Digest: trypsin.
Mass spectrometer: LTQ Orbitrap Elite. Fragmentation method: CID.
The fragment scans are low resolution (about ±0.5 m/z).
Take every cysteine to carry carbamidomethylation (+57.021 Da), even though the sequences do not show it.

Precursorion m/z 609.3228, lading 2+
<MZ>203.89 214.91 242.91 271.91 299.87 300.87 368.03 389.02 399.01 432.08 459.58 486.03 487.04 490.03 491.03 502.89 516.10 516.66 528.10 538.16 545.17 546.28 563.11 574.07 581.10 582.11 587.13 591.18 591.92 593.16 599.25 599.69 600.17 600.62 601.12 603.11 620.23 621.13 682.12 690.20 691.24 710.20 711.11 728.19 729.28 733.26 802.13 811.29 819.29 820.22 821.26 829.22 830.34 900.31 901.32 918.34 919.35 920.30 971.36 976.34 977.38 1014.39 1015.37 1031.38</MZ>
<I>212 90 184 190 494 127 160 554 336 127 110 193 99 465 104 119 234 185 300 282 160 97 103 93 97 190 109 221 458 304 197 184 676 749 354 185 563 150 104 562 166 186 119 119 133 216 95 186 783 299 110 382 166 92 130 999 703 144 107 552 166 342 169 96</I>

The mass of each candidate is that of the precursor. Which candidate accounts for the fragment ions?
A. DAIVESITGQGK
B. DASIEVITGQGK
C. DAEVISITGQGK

Pick A, DAIVESITGQGK. Totals of matched b and y ions: 16 for A, 9 for B and 11 for C.

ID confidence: very strong, 99%
Fragment assignments: 203.89 y2; 271.91 a3; 299.87 b3; 389.02 y4; 399.01 b4; 459.58 y9++; 490.03 y5; 491.03 y5 isotope; 516.10 y10++; 528.10 b5; 587.13 a6; 600.62 precursor-H2O++; 603.11 y6; 690.20 y7; 691.24 y7 isotope; 710.20 b7-H2O; 728.19 b7; 811.29 b8-H2O; 819.29 y8; 820.22 y8 isotope; 829.22 b8; 830.34 b8 isotope; 900.31 y9-H2O; 901.32 y9-NH3; 918.34 y9; 919.35 y9 isotope; 1014.39 b10; 1015.37 b10 isotope; 1031.38 y10